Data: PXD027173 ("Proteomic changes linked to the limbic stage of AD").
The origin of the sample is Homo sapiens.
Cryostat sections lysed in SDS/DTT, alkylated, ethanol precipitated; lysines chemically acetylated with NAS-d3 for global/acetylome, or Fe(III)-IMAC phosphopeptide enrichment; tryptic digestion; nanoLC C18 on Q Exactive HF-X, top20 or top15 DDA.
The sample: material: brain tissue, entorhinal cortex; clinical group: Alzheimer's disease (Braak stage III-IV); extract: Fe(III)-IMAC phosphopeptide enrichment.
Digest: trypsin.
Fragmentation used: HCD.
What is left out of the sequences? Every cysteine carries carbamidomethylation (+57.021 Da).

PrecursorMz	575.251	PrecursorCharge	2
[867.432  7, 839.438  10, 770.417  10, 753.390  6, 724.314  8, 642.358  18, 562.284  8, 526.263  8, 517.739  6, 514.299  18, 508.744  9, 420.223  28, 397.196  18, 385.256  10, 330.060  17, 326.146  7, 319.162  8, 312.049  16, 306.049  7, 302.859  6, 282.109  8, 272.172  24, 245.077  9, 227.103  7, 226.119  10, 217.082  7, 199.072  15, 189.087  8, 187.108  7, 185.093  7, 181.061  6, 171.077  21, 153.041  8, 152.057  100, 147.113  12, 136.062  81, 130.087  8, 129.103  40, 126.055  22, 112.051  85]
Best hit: DPS(+79.97)QQELPR (confidence 0.99)
Calculated mass: 1148.4863 Da
Bond coverage: 6 of 8
Source protein: Fatty acid synthase (FASN, P49327)
Protein's organism: Homo sapiens
Precursor neutral mass: 1148.487 Da
Order not shown by the fragments: P2-S3, P8-R9
What each peak is:
185.09  a2
272.17  y2
282.11  b3-H3PO4
385.26  y3
420.22  y7-H3PO4++
514.30  y4
517.74  y8++
526.26  p-H3PO4++
642.36  y5
753.39  y6-NH3
770.42  y6
839.44  y7-H3PO4